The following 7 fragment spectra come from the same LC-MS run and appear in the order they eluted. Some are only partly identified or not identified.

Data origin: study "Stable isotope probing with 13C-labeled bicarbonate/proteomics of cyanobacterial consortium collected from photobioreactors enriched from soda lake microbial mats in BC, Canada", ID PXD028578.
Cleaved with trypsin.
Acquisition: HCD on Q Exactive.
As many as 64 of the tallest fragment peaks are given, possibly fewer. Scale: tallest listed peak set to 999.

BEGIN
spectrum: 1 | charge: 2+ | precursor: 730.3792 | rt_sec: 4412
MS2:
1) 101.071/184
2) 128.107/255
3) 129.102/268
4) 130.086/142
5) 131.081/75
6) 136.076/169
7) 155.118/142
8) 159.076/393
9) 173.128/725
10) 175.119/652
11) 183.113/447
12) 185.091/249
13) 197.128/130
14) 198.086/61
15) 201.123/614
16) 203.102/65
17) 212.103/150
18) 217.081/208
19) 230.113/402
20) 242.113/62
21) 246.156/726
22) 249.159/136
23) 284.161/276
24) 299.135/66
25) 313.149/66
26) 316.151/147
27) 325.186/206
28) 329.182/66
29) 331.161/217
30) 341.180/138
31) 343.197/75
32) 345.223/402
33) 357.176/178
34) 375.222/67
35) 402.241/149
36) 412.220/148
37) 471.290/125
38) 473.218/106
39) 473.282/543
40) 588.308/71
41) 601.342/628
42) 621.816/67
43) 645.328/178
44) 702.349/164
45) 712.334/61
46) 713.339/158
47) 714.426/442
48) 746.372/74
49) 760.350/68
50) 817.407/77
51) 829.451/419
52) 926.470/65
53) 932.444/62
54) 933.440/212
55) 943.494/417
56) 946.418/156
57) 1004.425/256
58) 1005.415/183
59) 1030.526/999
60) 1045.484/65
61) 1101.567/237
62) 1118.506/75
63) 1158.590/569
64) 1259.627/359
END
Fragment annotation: {"imm(Q)": 101.071, "internal TG-CO": 131.081, "internal TG": 159.076, "a2": 173.128, "y1": 175.119, "b2-H2O": 183.113, "internal TT-H2O": 185.091, "b2": 201.123, "internal TT": 203.102, "internal TGA-H2O": 212.103, "internal TGA": 230.113, "y2": 246.156, "b3-H2O": 284.161, "internal TTGA": 331.161, "b4-H2O": 341.180, "y3": 345.223, "internal DLQ": 357.176, "b5-H2O": 412.220, "y4": 473.282, "y5": 601.342, "y6": 714.426, "y7": 829.451, "y8-NH3": 926.470, "y8": 943.494, "y9": 1030.526, "y10": 1101.567, "y11": 1158.590, "y12": 1259.627}
Match: VTTGASNDLQQVAR - almost certain, 99%

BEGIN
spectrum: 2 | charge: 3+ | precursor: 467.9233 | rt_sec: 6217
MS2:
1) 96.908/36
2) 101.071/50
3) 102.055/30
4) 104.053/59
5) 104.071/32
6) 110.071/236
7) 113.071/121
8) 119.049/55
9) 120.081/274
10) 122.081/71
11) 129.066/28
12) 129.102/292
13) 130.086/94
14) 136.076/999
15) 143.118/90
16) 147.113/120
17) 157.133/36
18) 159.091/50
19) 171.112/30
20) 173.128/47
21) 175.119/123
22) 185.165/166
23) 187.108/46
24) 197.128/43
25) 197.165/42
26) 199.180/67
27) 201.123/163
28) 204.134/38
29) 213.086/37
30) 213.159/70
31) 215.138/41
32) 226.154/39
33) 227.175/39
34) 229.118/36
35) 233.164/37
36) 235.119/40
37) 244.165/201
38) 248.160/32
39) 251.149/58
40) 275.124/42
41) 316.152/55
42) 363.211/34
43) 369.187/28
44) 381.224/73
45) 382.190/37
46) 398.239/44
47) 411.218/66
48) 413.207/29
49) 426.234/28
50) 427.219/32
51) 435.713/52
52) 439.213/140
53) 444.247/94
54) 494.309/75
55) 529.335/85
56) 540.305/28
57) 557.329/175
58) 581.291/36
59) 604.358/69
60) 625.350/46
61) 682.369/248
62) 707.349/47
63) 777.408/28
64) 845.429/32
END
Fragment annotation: -
Match: unknown

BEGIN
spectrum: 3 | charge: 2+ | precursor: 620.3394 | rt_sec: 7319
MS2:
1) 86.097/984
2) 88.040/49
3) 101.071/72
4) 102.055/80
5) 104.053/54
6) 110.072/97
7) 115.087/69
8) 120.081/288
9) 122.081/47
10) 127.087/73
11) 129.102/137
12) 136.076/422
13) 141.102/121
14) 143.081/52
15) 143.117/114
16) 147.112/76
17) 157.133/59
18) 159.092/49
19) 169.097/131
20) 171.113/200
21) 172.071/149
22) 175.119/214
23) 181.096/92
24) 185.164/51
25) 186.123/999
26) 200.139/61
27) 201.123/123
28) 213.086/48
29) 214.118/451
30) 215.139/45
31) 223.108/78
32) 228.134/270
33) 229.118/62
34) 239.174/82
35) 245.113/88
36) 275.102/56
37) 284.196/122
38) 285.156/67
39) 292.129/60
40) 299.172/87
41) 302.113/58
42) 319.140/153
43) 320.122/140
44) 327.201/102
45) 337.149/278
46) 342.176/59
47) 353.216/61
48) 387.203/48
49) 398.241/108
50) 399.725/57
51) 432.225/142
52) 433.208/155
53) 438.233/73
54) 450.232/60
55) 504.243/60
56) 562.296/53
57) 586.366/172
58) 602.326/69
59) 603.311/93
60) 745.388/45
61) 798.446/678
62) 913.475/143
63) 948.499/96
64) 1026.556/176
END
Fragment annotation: {"imm(L/I)": 86.097, "imm(D)": 88.040, "internal VA-CO": 143.117, "internal VA": 171.113, "y1": 175.119, "a2": 186.123, "internal LD-CO": 201.123, "internal DP": 213.086, "b2": 214.118, "internal AGV": 228.134, "internal LD": 229.118, "internal VAL": 284.196, "internal AGVA": 299.172, "b3": 327.201, "y8++": 399.725, "y6": 586.366, "y8": 798.446, "y9": 913.475, "y10": 1026.556}
Match: NVLDPDAGVALR - more likely than not, 75%

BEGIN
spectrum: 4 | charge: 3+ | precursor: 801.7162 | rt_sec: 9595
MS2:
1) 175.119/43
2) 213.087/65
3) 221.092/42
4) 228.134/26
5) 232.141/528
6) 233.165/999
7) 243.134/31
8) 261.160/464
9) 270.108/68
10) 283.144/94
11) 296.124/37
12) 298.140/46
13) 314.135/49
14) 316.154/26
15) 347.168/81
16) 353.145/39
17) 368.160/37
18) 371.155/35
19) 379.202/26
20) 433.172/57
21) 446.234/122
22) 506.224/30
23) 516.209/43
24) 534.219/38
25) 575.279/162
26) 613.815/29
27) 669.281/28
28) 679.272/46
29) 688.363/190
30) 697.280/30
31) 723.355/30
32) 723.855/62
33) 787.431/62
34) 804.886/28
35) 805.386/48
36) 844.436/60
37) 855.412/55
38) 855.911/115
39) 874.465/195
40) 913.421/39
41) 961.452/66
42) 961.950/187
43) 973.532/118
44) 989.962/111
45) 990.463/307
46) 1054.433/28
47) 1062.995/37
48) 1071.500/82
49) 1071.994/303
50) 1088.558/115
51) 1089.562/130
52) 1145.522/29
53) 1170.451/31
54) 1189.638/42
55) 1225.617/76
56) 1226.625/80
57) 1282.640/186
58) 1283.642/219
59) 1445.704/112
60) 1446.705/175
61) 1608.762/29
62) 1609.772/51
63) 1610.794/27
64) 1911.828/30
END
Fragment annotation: {"y1": 175.119, "internal PD": 213.087, "internal YG": 221.092, "y2": 232.141, "a2": 233.165, "internal LE": 243.134, "b2": 261.160, "internal GPD": 270.108, "internal PDT-H2O": 296.124, "internal PDT": 314.135, "y3": 347.168, "internal FYG": 368.160, "internal GPDT": 371.155, "internal YGPD": 433.172, "y4": 446.234, "y5": 575.279, "y6": 688.363, "internal PDTYYG": 697.280, "y13++": 723.355, "y13++ iso1": 723.855, "y7": 787.431, "y14++": 804.886, "y14++ iso1": 805.386, "y15++": 855.412, "y15++ iso1": 855.911, "y8": 874.465, "y17++": 961.452, "y17++ iso1": 961.950, "y9": 973.532, "y18++": 989.962, "y18++ iso1": 990.463, "y19++": 1071.500, "y19++ iso1": 1071.994, "y10": 1088.558, "y10 iso1": 1089.562, "y11": 1225.617, "y11 iso1": 1226.625, "y12": 1282.640, "y12 iso1": 1283.642, "y13": 1445.704, "y13 iso1": 1446.705, "y14": 1608.762, "y14 iso1": 1609.772}
Match: LFYGPDTYYGHDVSVLEVDGR at M+1 - almost certain, 99%

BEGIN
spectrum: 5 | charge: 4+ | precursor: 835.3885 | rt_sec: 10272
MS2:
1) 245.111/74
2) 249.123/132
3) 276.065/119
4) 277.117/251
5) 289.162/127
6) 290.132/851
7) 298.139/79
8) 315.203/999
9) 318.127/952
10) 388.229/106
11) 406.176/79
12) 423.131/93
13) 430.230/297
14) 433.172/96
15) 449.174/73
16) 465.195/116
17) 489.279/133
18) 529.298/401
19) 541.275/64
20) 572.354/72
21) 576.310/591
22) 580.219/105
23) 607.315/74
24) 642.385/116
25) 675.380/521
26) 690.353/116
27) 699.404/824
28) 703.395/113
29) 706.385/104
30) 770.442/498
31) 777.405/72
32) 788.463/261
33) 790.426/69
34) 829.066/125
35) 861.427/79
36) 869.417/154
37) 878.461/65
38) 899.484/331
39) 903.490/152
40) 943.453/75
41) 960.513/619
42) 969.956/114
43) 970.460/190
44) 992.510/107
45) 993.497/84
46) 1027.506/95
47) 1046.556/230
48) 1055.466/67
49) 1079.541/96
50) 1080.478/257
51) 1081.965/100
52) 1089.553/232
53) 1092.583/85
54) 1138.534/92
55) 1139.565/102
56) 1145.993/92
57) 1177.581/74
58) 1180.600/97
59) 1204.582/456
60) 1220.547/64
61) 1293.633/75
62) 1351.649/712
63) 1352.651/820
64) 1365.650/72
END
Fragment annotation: {"y3": 315.203, "internal GYNA": 406.176, "internal FC(cam)D": 423.131, "y4": 430.230, "y5": 529.298, "y6": 642.385, "y7": 699.404, "y8": 770.442, "b8": 960.513, "b19++": 1080.478, "b10": 1180.600}
Match: VKEKDFNVGYNAAN(deam)GEFC(cam)DM(ox)FDAGIVDPAK - more likely than not, 70%; VKEKDFNVGYN(deam)AANGEFC(cam)DM(ox)FDAGIVDPAK - less likely, 10%; VKEKDFNVGYNAANGEFC(cam)DM(ox)FDAGIVDPAK at M+1 - less likely, 5%
Either deamidation, or the instrument picked a heavier isotope.

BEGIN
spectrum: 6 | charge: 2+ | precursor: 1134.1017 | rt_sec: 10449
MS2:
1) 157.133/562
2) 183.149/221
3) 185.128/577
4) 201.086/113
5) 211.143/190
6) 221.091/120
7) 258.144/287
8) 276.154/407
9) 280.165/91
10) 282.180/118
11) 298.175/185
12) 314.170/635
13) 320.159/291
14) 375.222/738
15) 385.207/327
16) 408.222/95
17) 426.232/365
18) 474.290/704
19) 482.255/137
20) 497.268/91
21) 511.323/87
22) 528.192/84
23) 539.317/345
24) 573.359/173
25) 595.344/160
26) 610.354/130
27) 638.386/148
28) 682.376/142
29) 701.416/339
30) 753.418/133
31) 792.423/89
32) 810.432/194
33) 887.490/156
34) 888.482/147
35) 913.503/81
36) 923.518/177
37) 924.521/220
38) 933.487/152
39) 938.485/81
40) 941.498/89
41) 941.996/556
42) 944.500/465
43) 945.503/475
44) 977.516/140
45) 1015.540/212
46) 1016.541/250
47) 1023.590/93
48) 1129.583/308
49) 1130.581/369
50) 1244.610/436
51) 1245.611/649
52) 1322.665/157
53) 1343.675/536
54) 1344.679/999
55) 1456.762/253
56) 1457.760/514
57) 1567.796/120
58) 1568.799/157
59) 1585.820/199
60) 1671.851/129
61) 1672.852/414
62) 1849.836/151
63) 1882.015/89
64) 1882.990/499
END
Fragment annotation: {"a2": 157.133, "internal PL-CO": 183.149, "b2": 185.128, "internal EA": 201.086, "internal PL": 211.143, "y2-H2O": 258.144, "y2": 276.154, "internal PLS-H2O": 280.165, "internal APL": 282.180, "internal PLS": 298.175, "b3": 314.170, "y3": 375.222, "b4": 385.207, "internal PLSQ": 426.232, "y4": 474.290, "b5": 482.255, "internal PLSQI": 539.317, "y5": 573.359, "b6": 595.344, "internal PLSQIV": 638.386, "b7": 682.376, "y7": 701.416, "b8-H2O": 792.423, "b8": 810.432, "b9": 923.518, "b9 iso1": 924.521, "y19++": 941.498, "y19++ iso1": 941.996, "y10": 944.500, "y10 iso1": 945.503, "y11": 1015.540, "y11 iso1": 1016.541, "y12": 1129.583, "y12 iso1": 1130.581, "y13": 1244.610, "y13 iso1": 1245.611, "y14": 1343.675, "y14 iso1": 1344.679, "y15": 1456.762, "y15 iso1": 1457.760, "y16-NH3": 1567.796, "y16-NH3 iso1": 1568.799, "y17": 1671.851, "y17 iso1": 1672.852}
Match: ALEAPLSQIVDNAGGEGAVVVEK at M+1 - almost certain, 99%

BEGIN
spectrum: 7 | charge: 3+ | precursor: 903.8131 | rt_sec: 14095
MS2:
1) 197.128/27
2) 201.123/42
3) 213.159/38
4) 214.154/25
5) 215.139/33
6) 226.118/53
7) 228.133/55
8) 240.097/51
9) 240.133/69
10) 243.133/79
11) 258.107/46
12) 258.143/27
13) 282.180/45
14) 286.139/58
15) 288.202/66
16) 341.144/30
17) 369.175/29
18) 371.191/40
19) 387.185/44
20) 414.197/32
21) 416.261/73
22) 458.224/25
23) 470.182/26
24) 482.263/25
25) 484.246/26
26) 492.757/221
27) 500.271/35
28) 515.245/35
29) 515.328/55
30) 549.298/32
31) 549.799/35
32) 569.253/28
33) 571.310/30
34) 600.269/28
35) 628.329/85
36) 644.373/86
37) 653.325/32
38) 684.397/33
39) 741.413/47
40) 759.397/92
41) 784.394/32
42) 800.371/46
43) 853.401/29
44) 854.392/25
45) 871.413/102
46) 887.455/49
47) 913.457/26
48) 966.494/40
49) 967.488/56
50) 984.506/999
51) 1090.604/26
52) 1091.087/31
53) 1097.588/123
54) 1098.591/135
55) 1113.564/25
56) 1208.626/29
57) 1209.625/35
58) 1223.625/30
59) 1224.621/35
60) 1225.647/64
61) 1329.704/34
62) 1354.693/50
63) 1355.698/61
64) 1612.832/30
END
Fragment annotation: {"internal LT-H2O": 197.128, "internal LT": 215.139, "internal PQ": 226.118, "internal VQ": 228.133, "a3": 258.143, "b3": 286.139, "y2": 288.202, "internal PQD": 341.144, "internal SVEA": 387.185, "b4": 414.197, "y3": 416.261, "y8-NH3++": 484.246, "y8++": 492.757, "y4": 515.328, "y9++": 549.298, "y9++ iso1": 549.799, "internal PQDQ(deam)V": 569.253, "y5": 644.373, "y6": 759.397, "y7": 887.455, "y8-H2O": 966.494, "y8-NH3": 967.488, "y8": 984.506, "y9": 1097.588, "y9 iso1": 1098.591, "y10-NH3": 1208.626, "y10-NH3 iso1": 1209.625, "y10": 1225.647}
Match: ADVQGSVEAILTALNQLPQDQ(deam)VQLR at M+2 - more likely than not, 70%